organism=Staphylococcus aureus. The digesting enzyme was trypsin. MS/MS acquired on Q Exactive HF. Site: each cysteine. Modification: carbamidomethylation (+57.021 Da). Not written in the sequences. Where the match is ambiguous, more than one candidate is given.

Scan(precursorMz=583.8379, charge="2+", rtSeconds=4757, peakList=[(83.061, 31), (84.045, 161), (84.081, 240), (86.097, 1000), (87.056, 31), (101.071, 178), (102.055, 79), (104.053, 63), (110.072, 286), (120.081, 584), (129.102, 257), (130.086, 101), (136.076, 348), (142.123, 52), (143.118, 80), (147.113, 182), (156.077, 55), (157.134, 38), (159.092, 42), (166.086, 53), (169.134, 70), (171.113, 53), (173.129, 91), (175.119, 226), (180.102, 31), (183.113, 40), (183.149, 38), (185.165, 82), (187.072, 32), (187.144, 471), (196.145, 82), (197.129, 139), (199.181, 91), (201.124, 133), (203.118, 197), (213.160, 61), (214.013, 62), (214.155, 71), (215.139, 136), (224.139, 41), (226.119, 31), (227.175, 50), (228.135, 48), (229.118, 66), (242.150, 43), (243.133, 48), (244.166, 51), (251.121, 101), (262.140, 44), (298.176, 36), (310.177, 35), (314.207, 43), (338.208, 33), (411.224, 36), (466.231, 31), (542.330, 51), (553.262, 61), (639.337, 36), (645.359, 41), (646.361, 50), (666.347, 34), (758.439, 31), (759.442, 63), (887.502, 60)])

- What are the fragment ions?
  y_1 147.113 | y_2 310.177 | y_3 411.224 | y_5 639.337 | b_2 215.139 | y_1-H2O 129.102 | y_1-NH3 130.086 | b_2-H2O 197.129 | b_3-H2O 298.176 | a_2 187.144 | int ITV 314.207 | E-H2O immonium 84.045 | K-NH3 immonium 84.081 | L/I immonium 86.097 | E immonium 102.055 | Y immonium 136.076

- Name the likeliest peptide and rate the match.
  1. TITVLVETYK (confidence 0.99)